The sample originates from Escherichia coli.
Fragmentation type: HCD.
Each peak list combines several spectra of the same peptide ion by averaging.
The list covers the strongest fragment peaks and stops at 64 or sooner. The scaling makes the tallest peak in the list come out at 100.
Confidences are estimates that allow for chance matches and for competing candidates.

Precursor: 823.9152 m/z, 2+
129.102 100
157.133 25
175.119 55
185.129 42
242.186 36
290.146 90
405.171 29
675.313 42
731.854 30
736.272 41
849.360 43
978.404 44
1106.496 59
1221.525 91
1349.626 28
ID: ALLKDKEISEDDDR - almost certain, 99%
Modified residues: none | Formula: C68H115N19O28 | Theoretical neutral mass: 1645.8159 Da | Backbone bonds with an ion: 10 of 13 | Protein: Ribosome-recycling factor (frr, P0A805) | Protein positions: 141-154
Identified fragments: {"y10": 1221.53, "y2": 290.15, "y9": 1106.50, "y1": 175.12, "y8": 978.40, "y7": 849.36, "b2": 185.13, "y11^2": 675.31, "y6": 736.27, "int. LK": 242.19, "y12^2": 731.85, "y3": 405.17, "y11": 1349.63, "a2": 157.13}